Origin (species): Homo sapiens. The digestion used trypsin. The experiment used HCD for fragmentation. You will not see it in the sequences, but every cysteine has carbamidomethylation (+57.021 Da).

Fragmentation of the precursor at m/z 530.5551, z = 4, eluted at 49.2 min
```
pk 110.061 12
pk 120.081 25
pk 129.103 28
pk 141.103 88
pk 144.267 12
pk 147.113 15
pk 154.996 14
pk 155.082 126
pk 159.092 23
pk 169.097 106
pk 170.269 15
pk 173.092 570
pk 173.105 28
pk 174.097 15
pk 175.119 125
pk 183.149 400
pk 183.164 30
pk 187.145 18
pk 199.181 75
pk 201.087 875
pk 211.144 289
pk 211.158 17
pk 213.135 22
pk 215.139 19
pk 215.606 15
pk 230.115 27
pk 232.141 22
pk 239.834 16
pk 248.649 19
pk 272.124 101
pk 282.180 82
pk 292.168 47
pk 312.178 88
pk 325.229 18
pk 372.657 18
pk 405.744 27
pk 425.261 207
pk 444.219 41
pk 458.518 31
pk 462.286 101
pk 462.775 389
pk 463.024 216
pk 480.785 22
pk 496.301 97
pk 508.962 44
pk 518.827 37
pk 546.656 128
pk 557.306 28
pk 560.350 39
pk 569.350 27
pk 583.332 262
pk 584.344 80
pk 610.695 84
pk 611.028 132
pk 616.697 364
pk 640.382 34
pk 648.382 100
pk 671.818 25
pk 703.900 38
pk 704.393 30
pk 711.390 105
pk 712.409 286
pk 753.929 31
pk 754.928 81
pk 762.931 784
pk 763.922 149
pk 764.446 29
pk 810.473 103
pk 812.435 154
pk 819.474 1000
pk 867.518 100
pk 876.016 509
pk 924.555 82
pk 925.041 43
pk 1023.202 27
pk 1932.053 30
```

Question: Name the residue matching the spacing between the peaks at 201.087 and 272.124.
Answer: The gap comes to 71.037. The residue that fits is alanine (A), residue mass 71.037.

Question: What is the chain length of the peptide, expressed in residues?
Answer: Residues: 19.

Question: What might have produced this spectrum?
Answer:
1. AEAPLLTQTRLITQSALHR (99%)

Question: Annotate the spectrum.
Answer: y1 (175.119), y2 (312.178), y3 (425.261), y3^2 (213.135), y4 (496.301), y4^2 (248.649), y5 (583.332), y5^2 (292.168), y6 (711.390), y7 (812.435), y11^2 (648.382), y12^2 (712.409), y13^2 (762.931), y13^3 (508.962), y14^2 (819.474), y14^3 (546.656), y15^2 (876.016), y15^3 (584.344), y16^2 (924.555), y16^3 (616.697), y16^4 (462.775), y17^3 (640.382), b2 (201.087), b3 (272.124), y12-NH3^2 (703.900), y13-H2O^2 (753.929), y14-H2O^2 (810.473), y15-NH3^2 (867.518), a2 (173.092), internal-AP-CO (141.103), internal-AP (169.097), internal-PL-CO (183.149), internal-LT-CO (187.145), internal-PL (211.144), internal-LT (215.139), internal-TQ (230.115), internal-APL (282.180), a2+i (174.097), y16^4+i (463.024)